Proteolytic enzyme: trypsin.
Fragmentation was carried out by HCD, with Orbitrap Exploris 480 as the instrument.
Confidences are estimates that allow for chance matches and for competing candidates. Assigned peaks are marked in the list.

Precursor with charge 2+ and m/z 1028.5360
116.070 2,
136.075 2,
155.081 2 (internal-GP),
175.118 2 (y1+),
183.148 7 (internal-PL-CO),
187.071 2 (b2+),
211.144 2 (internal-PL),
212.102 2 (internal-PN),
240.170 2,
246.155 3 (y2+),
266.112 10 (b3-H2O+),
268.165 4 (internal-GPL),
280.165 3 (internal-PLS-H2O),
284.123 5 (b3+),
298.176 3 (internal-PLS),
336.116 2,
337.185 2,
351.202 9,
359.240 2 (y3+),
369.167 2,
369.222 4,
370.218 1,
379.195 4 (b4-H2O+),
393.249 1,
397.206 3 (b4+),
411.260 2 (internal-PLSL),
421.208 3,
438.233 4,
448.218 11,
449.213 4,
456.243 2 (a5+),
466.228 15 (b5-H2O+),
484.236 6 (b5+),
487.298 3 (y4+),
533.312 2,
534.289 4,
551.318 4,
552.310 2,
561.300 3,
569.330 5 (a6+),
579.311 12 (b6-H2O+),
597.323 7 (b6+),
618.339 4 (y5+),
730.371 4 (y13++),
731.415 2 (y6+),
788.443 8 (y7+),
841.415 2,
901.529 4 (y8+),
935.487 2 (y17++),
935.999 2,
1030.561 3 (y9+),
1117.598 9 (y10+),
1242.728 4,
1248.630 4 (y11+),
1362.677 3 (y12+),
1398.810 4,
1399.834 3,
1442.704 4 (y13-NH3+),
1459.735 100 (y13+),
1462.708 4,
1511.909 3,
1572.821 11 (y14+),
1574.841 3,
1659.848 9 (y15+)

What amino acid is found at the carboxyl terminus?
Residue: arginine (R).

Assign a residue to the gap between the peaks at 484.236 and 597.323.
The interval measures 113.087 and matches leucine or isoleucine (L/I), residue mass 113.084.

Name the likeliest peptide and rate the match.
EGPLSLPNMSELGLMQIAR 99%

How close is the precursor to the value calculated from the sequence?
The expected m/z is 1028.5319, making the error +4.0 ppm.

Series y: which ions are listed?
y1, y2, y3, y4, y5, y6, y7, y8, y9, y10, y11, y12, y13, y14, y15 and y17.

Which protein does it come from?
Phosphopentomutase (deoB, Q1MMV6, Rhizobium johnstonii), residues 50 to 68 (not unique: other genes encoding it, 1).

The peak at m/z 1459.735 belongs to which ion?
The identity of the m/z 1459.735 peak is y13+: the last 13 residues (PNMSELGLMQIAR), charge 1+.